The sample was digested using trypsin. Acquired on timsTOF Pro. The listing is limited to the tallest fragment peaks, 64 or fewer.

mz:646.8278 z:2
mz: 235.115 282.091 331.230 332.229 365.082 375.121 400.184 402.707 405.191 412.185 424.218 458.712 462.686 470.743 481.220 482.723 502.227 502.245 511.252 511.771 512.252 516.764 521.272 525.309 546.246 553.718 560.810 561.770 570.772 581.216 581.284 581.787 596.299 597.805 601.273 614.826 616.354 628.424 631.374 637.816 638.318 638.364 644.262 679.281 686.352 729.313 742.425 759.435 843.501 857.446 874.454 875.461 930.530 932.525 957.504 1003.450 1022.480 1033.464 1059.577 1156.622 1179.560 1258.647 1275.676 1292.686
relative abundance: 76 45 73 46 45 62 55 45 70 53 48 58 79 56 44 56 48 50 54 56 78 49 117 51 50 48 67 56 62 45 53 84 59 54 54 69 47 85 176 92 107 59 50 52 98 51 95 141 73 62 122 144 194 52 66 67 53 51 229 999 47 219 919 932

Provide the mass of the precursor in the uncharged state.
First m/z − 1.00728, then × 2: 1291.641 Da.

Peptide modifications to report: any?
Yes, this peptide has oxidation on M4.

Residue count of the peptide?
Residues: 12.

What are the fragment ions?
631.374 y6; 759.435 y7; 874.454 y8; 638.318 parent-NH3^2+; 637.816 parent-H2O^2+; 331.230 y3; 614.826 parent-CH4SO^2+; 857.446 y8-NH3; 561.770 y10^2+; 511.252 y9^2+; 581.284 y11-H2O^2+; 1033.464 b10; 502.245 y9-H2O^2+; 644.262 b6-H2O; 1179.560 y11

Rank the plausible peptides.
- LGTM(ox)DQTQAALK 99%
Apparently also in the isolation window: HPESSQQVILR/2 at m/z 647.35, with 235.115 b2; 843.501 y7; 930.530 y8; 1059.577 y9; 1156.622 y10